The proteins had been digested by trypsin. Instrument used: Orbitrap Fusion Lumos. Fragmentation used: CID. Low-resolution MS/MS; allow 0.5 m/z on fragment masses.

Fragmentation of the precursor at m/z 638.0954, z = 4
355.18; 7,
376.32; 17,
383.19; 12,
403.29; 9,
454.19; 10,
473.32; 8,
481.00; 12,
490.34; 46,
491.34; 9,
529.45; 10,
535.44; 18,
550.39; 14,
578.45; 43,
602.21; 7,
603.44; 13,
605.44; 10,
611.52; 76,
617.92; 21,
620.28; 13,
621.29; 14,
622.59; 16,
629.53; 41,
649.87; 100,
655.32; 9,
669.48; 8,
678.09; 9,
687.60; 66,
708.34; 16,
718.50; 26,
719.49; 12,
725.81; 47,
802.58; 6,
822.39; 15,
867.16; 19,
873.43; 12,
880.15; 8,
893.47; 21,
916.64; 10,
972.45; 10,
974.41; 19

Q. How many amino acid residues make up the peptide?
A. Peptide length = 16 residues.

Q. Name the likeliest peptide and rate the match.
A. (+229.16)-AGDK(+229.16)PHM(+15.99)QTYEVDLNK(+229.16) [0.99]

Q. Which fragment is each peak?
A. 376.32 (y1 +K(+229.16)) | 490.34 (y2 +N) | 603.44 (y3 +L) | 718.50 (y4 +D) | 473.32 (b3 +(+229.16)-AGD) | 867.16 (b11(2+)) | 578.45 (b11(3+)) | 916.64 (b12(2+) +V) | 611.52 (b12(3+)) | 974.41 (b13(2+) +D) | 649.87 (b13(3+)) | 687.60 (b14(3+) +L) | 725.81 (b15(3+) or y14-18(3+)) | 491.34 (y2 isotope) | 719.49 (y4 isotope)